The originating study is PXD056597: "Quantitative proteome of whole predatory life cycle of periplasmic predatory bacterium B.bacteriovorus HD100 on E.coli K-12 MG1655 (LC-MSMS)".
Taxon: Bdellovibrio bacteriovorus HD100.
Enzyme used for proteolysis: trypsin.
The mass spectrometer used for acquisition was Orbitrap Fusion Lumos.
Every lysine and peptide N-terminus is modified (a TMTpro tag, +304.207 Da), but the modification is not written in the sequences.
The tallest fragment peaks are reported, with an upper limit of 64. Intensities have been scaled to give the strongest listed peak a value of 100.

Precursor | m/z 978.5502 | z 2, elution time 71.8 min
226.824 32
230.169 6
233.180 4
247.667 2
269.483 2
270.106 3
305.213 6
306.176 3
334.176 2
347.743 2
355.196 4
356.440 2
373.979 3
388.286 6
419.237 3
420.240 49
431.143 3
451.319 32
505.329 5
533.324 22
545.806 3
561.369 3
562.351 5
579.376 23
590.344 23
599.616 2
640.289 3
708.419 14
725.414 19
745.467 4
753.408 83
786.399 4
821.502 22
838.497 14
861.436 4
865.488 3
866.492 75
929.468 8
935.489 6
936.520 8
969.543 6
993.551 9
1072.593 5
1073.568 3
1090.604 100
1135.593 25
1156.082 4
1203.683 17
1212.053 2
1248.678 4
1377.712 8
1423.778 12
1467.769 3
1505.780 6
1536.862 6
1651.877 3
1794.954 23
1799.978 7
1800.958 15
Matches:
1. DIGYLPGDIEQK (confidence 99%)
Elemental formula: C76[13C]14H144N16[15N]4O27 | Monoisotopic mass: 1955.0861 Da | Precursor mass error: -0.1 ppm | Explained intensity: 78% | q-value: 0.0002 | Protein match: PhoH-like ATPase (phoH, Q6MPT0) | Position in protein: 302-313 | Species: Bdellovibrio bacteriovorus | Order not fixed by the main ion series: G7-D8
Annotated peaks: 1090.604 -> y(7); 753.408 -> b(4); 866.492 -> b(5); 420.240 -> b(1); 451.319 -> y(1); 1135.593 -> b(8); 579.376 -> y(2); 590.344 -> b(3); 821.502 -> y(4); 533.324 -> b(2); 725.414 -> a(4); 1203.683 -> y(8); 708.419 -> y(3); 838.497 -> a(5); 1423.778 -> y(10); 993.551 -> y(6); 1377.712 -> b(10); 305.213 -> intact tag; 969.543 -> prec-H2O^2; 1536.862 -> y(11); 1505.780 -> b(11); 1072.593 -> y(7)-H2O; 562.351 -> a(3); 505.329 -> a(2); 1248.678 -> b(9); 1073.568 -> y(7)-NH3; 640.289 -> internal PGDIEQ; 270.106 -> internal PGD; 545.806 -> y(7)^2; 561.369 -> y(2)-H2O; 334.176 -> internal IGY